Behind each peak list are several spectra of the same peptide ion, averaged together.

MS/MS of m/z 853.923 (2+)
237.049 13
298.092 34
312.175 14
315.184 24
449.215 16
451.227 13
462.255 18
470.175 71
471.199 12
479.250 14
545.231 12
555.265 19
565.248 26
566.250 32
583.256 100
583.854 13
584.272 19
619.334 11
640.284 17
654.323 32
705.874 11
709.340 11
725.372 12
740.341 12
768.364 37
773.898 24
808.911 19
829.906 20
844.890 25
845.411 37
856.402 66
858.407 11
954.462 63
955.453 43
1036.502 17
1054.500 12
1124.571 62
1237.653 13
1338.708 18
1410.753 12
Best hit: C[Carbamidomethyl]HATIGIVSNPSHGTR (confidence 99%)
PTMs: carbamidomethylation on C1; Monoisotopic mass: 1705.8318 Da; Matched intensity: 59%
Peak labels:
b_2	298.092
b_4	470.175
a_5	555.265
b_5-H2O	565.248
b_5	583.256
y_12++	619.334
b_6	640.284
y_6	654.323
y_7	768.364
y_15++	773.898
precursor-NH3++	845.411
y_9	954.462
y_9 M+1	955.453
y_11	1124.571
y_12	1237.653
y_13	1338.708

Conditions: The specimen is from Zea mays. The technique used to fragment the peptides was CID.